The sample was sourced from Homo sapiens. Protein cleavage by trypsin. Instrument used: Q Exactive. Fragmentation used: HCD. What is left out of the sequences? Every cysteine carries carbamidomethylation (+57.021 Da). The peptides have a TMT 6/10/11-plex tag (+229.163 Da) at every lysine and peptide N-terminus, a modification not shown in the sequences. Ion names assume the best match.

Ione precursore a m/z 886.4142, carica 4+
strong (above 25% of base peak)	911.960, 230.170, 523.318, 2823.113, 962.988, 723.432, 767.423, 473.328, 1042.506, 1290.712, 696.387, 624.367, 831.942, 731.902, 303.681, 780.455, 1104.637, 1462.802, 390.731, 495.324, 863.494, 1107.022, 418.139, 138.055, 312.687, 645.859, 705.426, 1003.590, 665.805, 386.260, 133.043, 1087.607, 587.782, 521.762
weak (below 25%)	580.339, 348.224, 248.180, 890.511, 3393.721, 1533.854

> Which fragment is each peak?
133.043 immonium C(cam) | 230.170 whole tag | 303.681 b4-H2O++ | 312.687 b4++ | 386.260 b2 | 390.731 b6++ | 418.139 CQE internal | 473.328 y2 | 495.324 a3 | 521.762 b8++ | 523.318 b3 | 624.367 b4 | 645.859 y8++ | 665.805 b10++ | 696.387 y9++ | 705.426 b5-H2O | 723.432 b5 | 731.902 y10++ | 767.423 y11++ | 780.455 b6 | 831.942 y12++ | 863.494 b7-CH4SO | 890.511 y5 | 911.960 y13++ | 1003.590 y6 | 1042.506 b8 | 1087.607 y7-NH3 | 1104.637 y7 | 1107.022 y16++ | 1290.712 y8 | 1462.802 y10 | 1533.854 y11

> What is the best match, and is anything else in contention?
{"VGHTVGM[Oxidation]DCQECTCEAATWTLTCRPK": "99%"}

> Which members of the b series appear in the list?
b2, b3, b4, b5, b6, b8 and b10.

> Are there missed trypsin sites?
No missed sites.

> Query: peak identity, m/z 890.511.
Identity of m/z 890.511: y5 - the last 5 residues (TCRPK), charge 1+.